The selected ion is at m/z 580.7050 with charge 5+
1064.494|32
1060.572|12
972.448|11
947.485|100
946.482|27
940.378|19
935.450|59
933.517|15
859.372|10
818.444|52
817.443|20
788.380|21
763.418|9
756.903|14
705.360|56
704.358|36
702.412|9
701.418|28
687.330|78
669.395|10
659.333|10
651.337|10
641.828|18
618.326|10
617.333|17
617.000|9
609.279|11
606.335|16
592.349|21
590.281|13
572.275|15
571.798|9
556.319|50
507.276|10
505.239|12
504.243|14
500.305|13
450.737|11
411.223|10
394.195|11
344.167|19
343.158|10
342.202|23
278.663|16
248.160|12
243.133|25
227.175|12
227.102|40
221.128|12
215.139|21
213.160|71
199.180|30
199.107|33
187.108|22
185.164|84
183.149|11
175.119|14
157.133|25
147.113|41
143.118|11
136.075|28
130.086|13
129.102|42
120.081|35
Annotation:
147.113: y1
590.281: y6
687.330: y7
344.167: y7++
788.380: y8
394.195: b7++
450.737: b8++
507.276: b9++
571.798: b10++
933.517: b17++
129.102: y1-H2O
130.086: y1-NH3
572.275: y6-H2O
935.450: y18-NH3++
641.828: b12-H2O++
157.133: a2
343.158: int. LND
Shortlist:
1) ALNDHHVLLEGTLLKPNM[+15.9949]VTPGSDSPK	probable, 90%
Monoisotopic mass: 2898.4909 Da; Error: -0.8 ppm; Explained intensity: 26%; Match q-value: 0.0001; Observed mass: 2898.489 Da; Order taken from the database: A1-V7, G11-N17, M18-V19, G22-P26

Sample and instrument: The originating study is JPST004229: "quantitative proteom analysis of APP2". Taxon: Arabidopsis thaliana. Peptides were produced with trypsin as the protease. How were the spectra acquired? On Orbitrap Exploris 480, using HCD.